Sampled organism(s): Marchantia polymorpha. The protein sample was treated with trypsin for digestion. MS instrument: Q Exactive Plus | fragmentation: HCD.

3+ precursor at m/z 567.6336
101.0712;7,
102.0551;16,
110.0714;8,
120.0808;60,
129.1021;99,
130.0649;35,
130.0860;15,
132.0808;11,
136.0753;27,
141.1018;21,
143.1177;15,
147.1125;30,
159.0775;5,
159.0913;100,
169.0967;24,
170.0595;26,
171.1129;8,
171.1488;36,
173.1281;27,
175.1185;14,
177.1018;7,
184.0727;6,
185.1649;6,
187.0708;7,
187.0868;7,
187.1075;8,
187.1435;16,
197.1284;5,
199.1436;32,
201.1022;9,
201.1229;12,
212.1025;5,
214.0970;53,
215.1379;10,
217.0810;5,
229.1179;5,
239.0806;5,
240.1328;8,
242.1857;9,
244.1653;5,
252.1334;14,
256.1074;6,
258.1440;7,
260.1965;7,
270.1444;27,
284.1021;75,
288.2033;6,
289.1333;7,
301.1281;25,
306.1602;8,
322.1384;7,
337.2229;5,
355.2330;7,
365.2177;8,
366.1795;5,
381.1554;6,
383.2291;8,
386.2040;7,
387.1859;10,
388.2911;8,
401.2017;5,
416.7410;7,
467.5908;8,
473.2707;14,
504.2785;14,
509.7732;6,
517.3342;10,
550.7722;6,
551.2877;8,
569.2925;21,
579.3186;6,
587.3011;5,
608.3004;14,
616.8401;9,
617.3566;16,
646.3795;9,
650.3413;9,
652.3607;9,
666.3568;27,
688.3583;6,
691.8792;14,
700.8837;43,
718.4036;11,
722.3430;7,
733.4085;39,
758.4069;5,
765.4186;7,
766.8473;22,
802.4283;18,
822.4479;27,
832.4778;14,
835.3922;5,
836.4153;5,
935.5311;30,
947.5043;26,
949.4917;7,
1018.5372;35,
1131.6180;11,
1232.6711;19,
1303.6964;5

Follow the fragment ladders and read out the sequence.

The precursor ion at m/z 567.6336 carries charge 3+, so its neutral mass is 1699.879 Da.

The y series is read from the C-terminus and starts from water plus a proton (19.018):
y1 147.1125: +128.0947 = K
y2 260.1965: +113.0840 = L/I
y3 388.2911: +128.0946 = K
y4 517.3342: +129.0431 = E
y5 646.3795: +129.0453 = E
y6 733.4085: +87.0290 = S
y7 832.4778: +99.0693 = V
y8 947.5043: +115.0265 = D
y9 1018.5372: +71.0329 = A
y10 1131.6180: +113.0808 = L/I
y11 1232.6711: +101.0531 = T
y12 1303.6964: +71.0253 = A
Taking the last y ion from MH+ leaves 397.19 = a stretch of undetermined residues

Partial sequence: [397.19 Da]ATLADVSEEKLK. Leu and Ile weigh the same, so both are written L.

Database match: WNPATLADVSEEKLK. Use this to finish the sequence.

WNP accounts for the 397.19 gap (calc. 397.175).
The whole peptide comes to 1699.878 Da, against 1699.879 measured.

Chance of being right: 99%
Annotation: 147.1125 y_1; 260.1965 y_2; 388.2911 y_3; 517.3342 y_4; 646.3795 y_5; 733.4085 y_6; 832.4778 y_7; 416.7410 y_7^2+; 947.5043 y_8; 1018.5372 y_9; 509.7732 y_9^2+; 1131.6180 y_10; 1232.6711 y_11; 616.8401 y_11^2+; 1303.6964 y_12; 652.3607 y_12^2+; 700.8837 y_13^2+; 467.5908 y_13^3+; 301.1281 b_2; 129.1021 y_1-18; 130.0860 y_1-17; 242.1857 y_2-18; 691.8792 y_13-18^2+; 284.1021 b_2-17; 381.1554 b_3-17; 252.1334 int PAT-18; 270.1444 int PAT; 383.2291 int PATL; 387.1859 int EEK; 401.2017 int TLAD; 569.2925 int PATLAD; 102.0551 immonium E; 159.0913 immonium W
Likely co-fragmented peptide: VVLGVSSFAVR/2 at m/z 567.34, with 175.1185 y_1; 199.1436 b_2; 666.3568 y_6; 765.4186 y_7; 822.4479 y_8; 935.5311 y_9